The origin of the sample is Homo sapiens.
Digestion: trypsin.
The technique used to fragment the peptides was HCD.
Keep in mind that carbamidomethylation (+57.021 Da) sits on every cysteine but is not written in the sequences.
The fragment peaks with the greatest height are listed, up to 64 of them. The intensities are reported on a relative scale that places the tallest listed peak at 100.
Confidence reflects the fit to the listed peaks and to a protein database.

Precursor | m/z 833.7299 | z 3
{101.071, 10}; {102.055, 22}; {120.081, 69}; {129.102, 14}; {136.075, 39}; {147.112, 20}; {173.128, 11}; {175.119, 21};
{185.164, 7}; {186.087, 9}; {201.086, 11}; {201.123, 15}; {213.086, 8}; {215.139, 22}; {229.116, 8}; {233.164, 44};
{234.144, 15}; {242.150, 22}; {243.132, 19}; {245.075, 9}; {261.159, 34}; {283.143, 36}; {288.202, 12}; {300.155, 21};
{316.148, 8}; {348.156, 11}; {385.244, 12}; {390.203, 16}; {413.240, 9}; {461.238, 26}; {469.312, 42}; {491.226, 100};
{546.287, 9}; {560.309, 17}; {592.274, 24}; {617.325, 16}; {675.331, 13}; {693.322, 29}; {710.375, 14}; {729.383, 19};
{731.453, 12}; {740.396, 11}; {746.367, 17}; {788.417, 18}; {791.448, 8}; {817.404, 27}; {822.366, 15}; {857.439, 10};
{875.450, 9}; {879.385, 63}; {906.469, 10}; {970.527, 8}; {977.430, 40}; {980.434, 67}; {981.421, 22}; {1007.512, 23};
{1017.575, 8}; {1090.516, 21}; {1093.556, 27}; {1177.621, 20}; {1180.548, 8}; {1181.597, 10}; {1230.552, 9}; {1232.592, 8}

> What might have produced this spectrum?
  LFEAVDLSIDESSLTGETTPCSK 0.99

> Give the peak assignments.
102.055: imm E; 120.081: imm F; 129.102: y1-18; 147.112: y1; 173.128: internal-LS-28; 201.086: internal-EA; 201.123: internal-LS; 215.139: internal-LT; 229.116: internal-DL; 233.164: a2; 234.144: y2; 245.075: internal-DE; 261.159: b2; 300.155: internal-EAV; 316.148: internal-DLS; 348.156: internal-FEA; 390.203: b3; 461.238: b4; 491.226: y4; 560.309: b5; 592.274: y5; 675.331: b6; 693.322: y6; 788.417: b7; 822.366: y7; 857.439: b8-18; 875.450: b8; 879.385: y8; 970.527: b9-18; 980.434: y9; 1180.548: y11; 1232.592: b11

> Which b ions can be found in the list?
b2, b3, b4, b5, b6, b7, b8 and b11.

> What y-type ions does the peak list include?
y1, y2, y4, y5, y6, y7, y8, y9 and y11.

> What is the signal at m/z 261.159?
The peak at m/z 261.159 belongs to b2, i.e. the first 2 residues (LF), charge 1+.

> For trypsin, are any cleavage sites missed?
Missed cleavages: none.